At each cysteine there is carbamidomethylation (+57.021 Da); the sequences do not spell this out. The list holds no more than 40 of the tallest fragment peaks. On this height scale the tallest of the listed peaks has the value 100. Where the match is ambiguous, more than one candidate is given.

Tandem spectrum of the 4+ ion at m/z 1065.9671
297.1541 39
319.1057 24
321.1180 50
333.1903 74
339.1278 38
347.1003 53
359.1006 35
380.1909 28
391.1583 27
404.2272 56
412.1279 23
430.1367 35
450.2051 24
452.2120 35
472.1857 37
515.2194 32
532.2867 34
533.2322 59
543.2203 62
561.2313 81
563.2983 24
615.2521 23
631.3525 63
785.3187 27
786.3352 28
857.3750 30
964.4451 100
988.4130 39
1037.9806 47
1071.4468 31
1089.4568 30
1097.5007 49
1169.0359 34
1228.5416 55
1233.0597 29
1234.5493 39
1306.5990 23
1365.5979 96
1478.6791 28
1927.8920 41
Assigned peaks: int. PGAA 297.1541, a3 319.1057, y2 333.1903, b3 347.1003, int. FEN 391.1583, y3 404.2272, b4-H2O 430.1367, int. PTNH 450.2051, y4 532.2867, a5 533.2322, b5-H2O 543.2203, b5 561.2313, y5 631.3525, b8 786.3352, b9 857.3750, y16++ 964.4451, y17++ 1037.9806, y9 1097.5007, y10 1228.5416, y20++ 1233.0597, y21++ 1306.5990, y11 1365.5979, y12 1478.6791, y16 1927.8920
Ranking:
#1 AN[+0.9840]CTLPGAATGCSTANTFENFFPTNHIHMGYMDVQAWK: fairly confident, 85%
#2 another sequence or form: doubtful, 15%
Modified residues: deamidation on N2
Molecular formula: C186H270N50O58S4
Precursor error: -4.8 ppm
Intensity explained: 69%
Backbone bonds with an ion: 16 of 37
Taxon: Nitrospira moscoviensis
Measured neutral mass: 4259.839 Da

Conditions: Sample from Nitrospira moscoviensis. Sample details: run type: fraction series; strain: M-1; genome: NZ_CP011801.1; material: cells; medium: NOB mineral salts medium with nitrite; setting: membrane bioreactor, steady state; extract: soluble protein fraction, high pH reversed-phase fractionated; fraction: high pH fraction 8. The digesting enzyme was trypsin. Instrument | Q Exactive.